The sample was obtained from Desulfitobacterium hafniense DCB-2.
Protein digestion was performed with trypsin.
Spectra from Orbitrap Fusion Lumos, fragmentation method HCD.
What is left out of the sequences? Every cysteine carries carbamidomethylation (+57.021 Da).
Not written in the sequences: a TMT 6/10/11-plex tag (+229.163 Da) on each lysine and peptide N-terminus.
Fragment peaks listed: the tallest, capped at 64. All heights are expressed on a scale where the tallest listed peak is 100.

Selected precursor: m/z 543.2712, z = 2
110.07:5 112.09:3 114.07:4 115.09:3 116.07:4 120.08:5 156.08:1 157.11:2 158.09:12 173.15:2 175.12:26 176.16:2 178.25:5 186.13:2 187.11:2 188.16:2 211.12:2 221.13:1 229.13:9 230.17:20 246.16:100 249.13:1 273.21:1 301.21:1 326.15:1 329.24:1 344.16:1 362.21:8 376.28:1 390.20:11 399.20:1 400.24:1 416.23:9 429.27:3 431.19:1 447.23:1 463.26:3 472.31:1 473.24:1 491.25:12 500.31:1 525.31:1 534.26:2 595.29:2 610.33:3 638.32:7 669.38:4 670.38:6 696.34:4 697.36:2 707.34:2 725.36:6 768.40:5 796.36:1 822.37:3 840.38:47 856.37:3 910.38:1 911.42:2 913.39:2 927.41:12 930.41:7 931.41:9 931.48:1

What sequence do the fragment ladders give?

Precursor m/z = 543.2712, charge = 2+, neutral mass = 1084.528 Da.

y ladder as read from the C-terminus, with water plus a proton (19.018) as the base:
y1 175.12: +156.10 = R
y2 246.16: +71.04 = A
y? 595.29: +349.13 = a gap consistent with W + Y
y? 696.34: +101.05 = T
From the end of the y ladder to the whole peptide (MH+): 389.20 = C(+57.02) with the terminal +229.16

From a start of one proton (1.007), the b ions read from the N-terminal end:
b1 390.20: +389.19 = C(+57.02) with the terminal +229.16
b2 491.25: +101.05 = T
b3 638.32: +147.07 = F
b4 725.36: +87.04 = S
b5 840.38: +115.02 = D
b6 911.42: +71.04 = A
MH+ less water exceeds the last b ion by 156.10, corresponding to R

It matches CTFSDAR, which is 1084.517 Da by calculation.

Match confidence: 99%
Peak identities: 175.12 (y1), 246.16 (y2), 595.29 (y5), 696.34 (y6), 390.20 (b1), 491.25 (b2), 638.32 (b3), 725.36 (b4), 840.38 (b5), 911.42 (b6), 157.11 (y1-H2O), 158.09 (y1-NH3), 229.13 (y2-NH3), 344.16 (y3-NH3), 431.19 (y4-NH3), 473.24 (b2-H2O), 707.34 (b4-H2O), 822.37 (b5-H2O), 362.21 (a1), 463.26 (a2), 610.33 (a3), 697.36 (a4), 534.26 (p-H2O++), 221.13 (int TF-CO), 249.13 (int TF), 112.09 (Imm-R-NH3), 120.08 (Imm-F), 230.17 (intact tag)